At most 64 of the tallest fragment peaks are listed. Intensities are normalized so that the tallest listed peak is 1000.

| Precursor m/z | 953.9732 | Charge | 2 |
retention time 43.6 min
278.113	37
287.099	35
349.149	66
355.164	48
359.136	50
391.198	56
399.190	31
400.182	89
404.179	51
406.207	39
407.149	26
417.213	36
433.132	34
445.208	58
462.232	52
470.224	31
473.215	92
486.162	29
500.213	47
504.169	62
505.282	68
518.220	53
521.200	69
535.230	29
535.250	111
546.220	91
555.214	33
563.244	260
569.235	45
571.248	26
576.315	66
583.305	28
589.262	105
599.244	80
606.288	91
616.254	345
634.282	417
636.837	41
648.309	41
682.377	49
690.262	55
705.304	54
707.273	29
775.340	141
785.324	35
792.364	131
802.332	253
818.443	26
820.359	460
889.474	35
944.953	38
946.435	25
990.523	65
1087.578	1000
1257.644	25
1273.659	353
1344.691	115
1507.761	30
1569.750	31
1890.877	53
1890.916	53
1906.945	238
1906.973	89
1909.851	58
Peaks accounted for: 406.207 [y4]; 505.282 [y5]; 576.315 [y6]; 818.443 [y8]; 889.474 [y9]; 990.523 [y10]; 1087.578 [y11]; 1273.659 [y12]; 1344.691 [y13]; 1507.761 [y14]; 400.182 [b4]; 563.244 [b5]; 634.282 [b6]; 820.359 [b7]; 546.220 [b5-17]; 535.250 [a5]; 606.288 [a6]; 792.364 [a7]; 944.953 [prec-18(2+)]; 278.113 [int. NY]; 349.149 [int. NYA]; 391.198 [int. LNY]; 462.232 [int. LNYA]; 535.230 [int. NYAW]; 583.305 [int. PTAEIA]
Likeliest peptide: GDLNYAWPTAEIAVMGAK
Posterior probability: 0.99
Also possible: n/a
Molecular formula: C86H131N21O26S | Monoisotopic mass: 1905.9295 Da | Error: +1.2 ppm | Backbone bonds with an ion: 10 of 17 | Source protein: Propionyl-CoA carboxylase beta chain (CCNA_02054, A0A0H3CB02) | Residues: 416-433 | Organism: Caulobacter vibrioides | Order not shown by the fragments: G1-N4, E11-I12, M15-K18

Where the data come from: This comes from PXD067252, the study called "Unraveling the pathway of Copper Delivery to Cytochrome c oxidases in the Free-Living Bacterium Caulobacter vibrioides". The sample under study is from Caulobacter vibrioides NA1000. Digestion was done with trypsin. Source instrument: timsTOF Pro.